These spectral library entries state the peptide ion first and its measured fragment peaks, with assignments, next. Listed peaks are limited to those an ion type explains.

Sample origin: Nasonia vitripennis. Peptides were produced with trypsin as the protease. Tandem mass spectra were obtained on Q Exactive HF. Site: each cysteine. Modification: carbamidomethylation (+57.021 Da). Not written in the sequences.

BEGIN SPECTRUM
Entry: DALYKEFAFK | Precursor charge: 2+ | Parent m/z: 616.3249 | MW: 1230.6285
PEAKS
(86.097 999) imm. L/I;
(102.055 100) imm. E;
(120.081 924) imm. F;
(129.102 565) y1-H2O;
(130.086 215) y1-NH3;
(136.076 164) imm. Y;
(147.113 478) y1;
(159.077 300) a2;
(187.071 332) b2;
(272.162 70) a3;
(292.165 72) int(YK);
(294.181 181) y2;
(300.155 275) b3;
(330.143 24) int(EFA-H2O);
(348.155 56) int(EFA);
(365.217 59) y3;
(385.213 23) y6 2+;
(466.748 87) y7 2+;
(476.251 72) int(KEFA);
(512.289 105) y4;
(523.290 110) y8 2+;
(558.806 87) y9 2+;
(623.317 105) y5-H2O;
(641.328 157) y5;
(752.400 23) y6-NH3;
(769.425 289) y6;
(867.418 24) b7;
(932.489 390) y7;
(938.467 86) b8;
(1045.577 97) y8
END SPECTRUM
How sure: highly likely

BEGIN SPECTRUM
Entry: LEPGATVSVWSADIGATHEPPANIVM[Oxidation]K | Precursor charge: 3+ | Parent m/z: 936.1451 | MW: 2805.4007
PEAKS
(215.139 416) a2;
(226.118 400) int(PGA);
(243.133 228) b2;
(294.148 277) y2;
(327.166 238) int(PGAT);
(393.215 122) y3;
(398.242 111) int(ANIV);
(426.234 239) int(PGATV);
(513.264 137) int(PGATVS);
(747.393 127) y14 2+;
(840.415 301) y16 2+;
(855.433 716) y25 3+;
(883.943 219) y17 2+;
(885.484 999) y8;
(944.983 165) y18-CH4SO 2+;
(976.980 501) y18 2+;
(1014.527 201) y9;
(1026.517 187) y19 2+;
(1038.027 188) y20-CH4SO 2+;
(1070.028 614) y20 2+;
(1087.562 132) y21-CH4SO 2+;
(1119.570 219) y21 2+;
(1151.576 135) y10;
(1170.090 176) y22 2+;
(1234.631 144) y11-H2O;
(1252.632 106) y11;
(1282.644 238) y25 2+;
(1380.698 158) y13;
(1679.821 111) y16
END SPECTRUM
How sure: almost certain

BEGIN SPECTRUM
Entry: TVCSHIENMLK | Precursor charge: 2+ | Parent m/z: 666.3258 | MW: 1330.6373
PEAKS
(104.053 96) imm. M;
(110.071 106) imm. H;
(129.102 337) y1-H2O;
(130.086 220) y1-NH3;
(133.043 277) imm. C(cam);
(147.112 359) y1;
(173.128 999) a2;
(183.112 41) b2-H2O;
(201.123 326) b2;
(242.184 20) y2-H2O;
(248.069 18) int(CS);
(260.196 193) y2;
(357.176 38) int(IEN);
(361.154 85) b3;
(375.130 17) int(ENM);
(385.127 50) int(CSH);
(391.235 36) y3;
(442.735 117) y7 2+;
(471.213 59) b8 2+;
(498.213 41) int(CSHI);
(505.280 102) y4;
(566.266 441) y9 2+;
(585.242 99) b5;
(615.800 59) y10 2+;
(616.304 75) y10 2+ isotope;
(634.320 188) y5;
(657.315 53) p-H2O 2+;
(698.328 103) b6;
(747.404 195) y6;
(827.363 59) b7;
(884.465 166) y7;
(941.414 206) b8;
(971.495 249) y8;
(1054.439 19) b9-H2O;
(1072.449 201) b9;
(1113.511 33) y9-H2O;
(1114.494 63) y9-NH3;
(1131.526 407) y9;
(1185.538 62) b10
END SPECTRUM
How sure: almost certain